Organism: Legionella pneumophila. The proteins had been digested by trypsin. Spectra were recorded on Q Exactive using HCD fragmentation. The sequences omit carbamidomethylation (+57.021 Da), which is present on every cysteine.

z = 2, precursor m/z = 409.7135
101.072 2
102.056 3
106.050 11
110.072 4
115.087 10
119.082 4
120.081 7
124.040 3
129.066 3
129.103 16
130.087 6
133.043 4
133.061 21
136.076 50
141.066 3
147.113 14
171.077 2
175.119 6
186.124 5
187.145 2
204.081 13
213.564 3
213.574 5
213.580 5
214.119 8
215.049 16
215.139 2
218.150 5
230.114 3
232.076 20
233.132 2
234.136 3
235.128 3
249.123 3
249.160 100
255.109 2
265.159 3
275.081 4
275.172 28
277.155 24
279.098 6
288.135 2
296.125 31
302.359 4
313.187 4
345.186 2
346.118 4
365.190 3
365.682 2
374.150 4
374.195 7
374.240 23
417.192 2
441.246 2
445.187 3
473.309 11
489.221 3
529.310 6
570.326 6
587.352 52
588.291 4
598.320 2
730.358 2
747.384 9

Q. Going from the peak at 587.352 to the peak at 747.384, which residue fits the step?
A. The match is cysteine (C) with carbamidomethylation: gap 160.032, residue mass 160.031.

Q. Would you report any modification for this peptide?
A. None to report.

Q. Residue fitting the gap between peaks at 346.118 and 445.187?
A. gap=99.069; residue=valine (V); residue mass=99.068

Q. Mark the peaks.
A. 587.352: y6 | 275.172: y3 | 374.240: y4 | 232.076: b2 | 129.103: y1-H2O | 147.113: y1 | 204.081: a2 | 473.309: y5 | 747.384: y7 | 374.195: y7(2+) | 570.326: y6-NH3 | 130.087: y1-NH3 | 218.150: y2 | 346.118: b3 | 374.150: CNV internal | 313.187: NVV internal | 133.043: imm. C(cam) | 445.187: b4 | 730.358: y7-NH3 | 365.682: y7-NH3(2+) | 417.192: a4

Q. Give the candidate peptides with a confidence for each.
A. ACNVVGAK, 99%